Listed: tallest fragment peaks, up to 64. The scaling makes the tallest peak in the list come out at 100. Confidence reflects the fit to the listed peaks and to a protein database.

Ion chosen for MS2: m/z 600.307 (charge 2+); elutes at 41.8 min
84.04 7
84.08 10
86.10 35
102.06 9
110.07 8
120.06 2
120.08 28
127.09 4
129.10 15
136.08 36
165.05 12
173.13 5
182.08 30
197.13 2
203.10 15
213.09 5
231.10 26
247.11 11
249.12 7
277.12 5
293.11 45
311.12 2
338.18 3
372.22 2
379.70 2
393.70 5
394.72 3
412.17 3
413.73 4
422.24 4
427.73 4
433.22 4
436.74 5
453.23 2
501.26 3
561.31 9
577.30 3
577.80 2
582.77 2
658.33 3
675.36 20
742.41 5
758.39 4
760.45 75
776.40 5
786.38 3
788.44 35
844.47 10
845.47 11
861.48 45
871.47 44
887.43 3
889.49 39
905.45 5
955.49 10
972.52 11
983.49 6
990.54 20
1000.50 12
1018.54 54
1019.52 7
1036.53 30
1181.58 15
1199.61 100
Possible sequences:
1. FERKNITEY (very strong)
PTMs: none | Theoretical neutral mass: 1198.5982 Da | Matched intensity: 71% | Species: Homo sapiens | Residues whose order the peaks leave open: F1-E2
Assigned peaks: imm E-H2O 84.04 | imm K-NH3 84.08 | imm L/I 86.10 | imm E 102.06 | imm F 120.08 | imm Y 136.08 | y1 182.08 | internal-TE-CO 203.10 | internal-TE-H2O 213.09 | internal-TE 231.10 | a2 249.12 | b2 277.12 | y2-H2O 293.11 | y2 311.12 | b5++ 338.18 | b6++ 394.72 | y3 412.17 | b3 433.22 | b8-NH3++ 501.26 | b4 561.31 | b5-NH3 658.33 | b5 675.36 | a6 760.45 | b6 788.44 | b7-H2O 871.47 | b7 889.49 | a8 990.54 | b8 1018.54 | parent 1199.61

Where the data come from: Organism: Homo sapiens. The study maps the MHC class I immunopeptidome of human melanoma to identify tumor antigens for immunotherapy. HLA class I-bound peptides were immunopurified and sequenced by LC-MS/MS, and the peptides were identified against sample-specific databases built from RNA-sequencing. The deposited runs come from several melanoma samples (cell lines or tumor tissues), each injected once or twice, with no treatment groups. Sample details: extract: MHC class I immunoprecipitated peptides. These are peptides measured without any protease digest. Data acquired on orbitrap.